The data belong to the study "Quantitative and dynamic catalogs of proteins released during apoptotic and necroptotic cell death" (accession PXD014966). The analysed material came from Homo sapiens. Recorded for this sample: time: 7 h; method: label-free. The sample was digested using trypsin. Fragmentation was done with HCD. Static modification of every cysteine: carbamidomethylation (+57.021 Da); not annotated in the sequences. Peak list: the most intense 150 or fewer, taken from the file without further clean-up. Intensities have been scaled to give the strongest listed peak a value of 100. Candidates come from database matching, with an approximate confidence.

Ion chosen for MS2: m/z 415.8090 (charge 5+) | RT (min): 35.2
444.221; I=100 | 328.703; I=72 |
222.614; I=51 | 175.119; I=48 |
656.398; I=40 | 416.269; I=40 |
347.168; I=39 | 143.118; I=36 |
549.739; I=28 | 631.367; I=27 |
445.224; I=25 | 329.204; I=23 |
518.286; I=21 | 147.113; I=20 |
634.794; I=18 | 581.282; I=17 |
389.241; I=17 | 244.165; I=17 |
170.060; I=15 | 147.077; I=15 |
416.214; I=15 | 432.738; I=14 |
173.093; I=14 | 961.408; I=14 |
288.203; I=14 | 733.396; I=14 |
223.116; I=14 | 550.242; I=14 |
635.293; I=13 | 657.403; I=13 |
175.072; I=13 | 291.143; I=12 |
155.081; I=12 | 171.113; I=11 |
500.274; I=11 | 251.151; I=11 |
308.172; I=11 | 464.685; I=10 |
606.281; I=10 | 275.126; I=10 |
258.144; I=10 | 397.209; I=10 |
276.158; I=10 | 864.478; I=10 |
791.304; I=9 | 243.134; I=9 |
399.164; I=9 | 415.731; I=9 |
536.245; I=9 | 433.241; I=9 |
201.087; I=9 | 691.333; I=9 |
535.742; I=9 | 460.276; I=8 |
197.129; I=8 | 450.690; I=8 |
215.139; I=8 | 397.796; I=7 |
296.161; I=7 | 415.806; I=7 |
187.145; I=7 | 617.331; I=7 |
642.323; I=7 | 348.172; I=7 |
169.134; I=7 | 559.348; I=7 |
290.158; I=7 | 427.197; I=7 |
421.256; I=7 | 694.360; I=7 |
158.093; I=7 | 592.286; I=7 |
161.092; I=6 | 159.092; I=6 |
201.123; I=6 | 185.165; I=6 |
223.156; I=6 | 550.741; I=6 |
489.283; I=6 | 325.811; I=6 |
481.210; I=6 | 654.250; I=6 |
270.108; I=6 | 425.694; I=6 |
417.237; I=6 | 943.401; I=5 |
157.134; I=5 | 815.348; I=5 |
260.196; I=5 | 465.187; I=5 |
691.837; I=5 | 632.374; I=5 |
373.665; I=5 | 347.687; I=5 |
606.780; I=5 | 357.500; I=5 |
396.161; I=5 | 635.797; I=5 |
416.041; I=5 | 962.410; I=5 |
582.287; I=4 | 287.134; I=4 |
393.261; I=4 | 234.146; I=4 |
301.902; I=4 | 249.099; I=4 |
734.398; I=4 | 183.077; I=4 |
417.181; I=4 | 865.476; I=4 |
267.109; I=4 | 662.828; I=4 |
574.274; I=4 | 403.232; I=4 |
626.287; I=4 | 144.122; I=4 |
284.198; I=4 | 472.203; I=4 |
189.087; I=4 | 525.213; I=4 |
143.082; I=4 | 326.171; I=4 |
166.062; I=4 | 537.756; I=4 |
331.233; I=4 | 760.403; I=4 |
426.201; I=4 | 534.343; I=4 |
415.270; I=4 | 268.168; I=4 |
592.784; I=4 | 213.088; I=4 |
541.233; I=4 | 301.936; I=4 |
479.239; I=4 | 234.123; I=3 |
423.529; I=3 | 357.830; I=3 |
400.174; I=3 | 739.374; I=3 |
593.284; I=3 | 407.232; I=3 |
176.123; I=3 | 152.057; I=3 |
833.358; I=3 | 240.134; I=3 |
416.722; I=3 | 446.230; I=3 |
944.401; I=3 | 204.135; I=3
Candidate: GLHHEDGSQHIGLLHPGDR (almost certain, 99%)
Modifications: none; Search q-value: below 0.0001; Protein's organism: Homo sapiens; Observed mass: 2074.009 Da; Order not shown by the fragments: G1-L2, H4-E5, D6-G7, G17-D18
Assignments:
ion	m/z
y1	175.12
y3	347.17
y4	444.22
y4++	222.61
y5	581.28
y5++	291.14
y6	694.36
y6++	347.69
y8	864.48
y8++	432.74
y9++	489.28
b2	171.11
b3	308.17
b5	574.27
b7++	373.67
b8	833.36
b9	961.41
b9++	481.21
b10++	549.74
b11++	606.28
b12++	634.79
b12+++	423.53
b13++	691.33
y1-NH3	158.09
y4-NH3	427.20
b3-H2O	290.16
b8-H2O	815.35
b9-H2O	943.40
b9-H2O++	472.20
a2	143.12
prec^5	415.81
int. PG	155.08
int. LH-CO	223.16
int. HE-H2O	249.10
int. LH	251.15
int. HE	267.11
int. PGD	270.11
int. HH	275.13
int. IGL	284.20
int. HIGL	421.26
a2 iso1	144.12
y1 iso1	176.12
y4++ iso1	223.12
y3 iso1	348.17
y8++ iso1	433.24
y4 iso1	445.22
y4 iso2	446.23
b10++ iso1	550.24
b10++ iso2	550.74
y5 iso1	582.29
b11++ iso1	606.78
b12++ iso1	635.29
b12++ iso2	635.80
b13++ iso1	691.84
y8 iso1	865.48
b9-H2O iso1	944.40
b9 iso1	962.41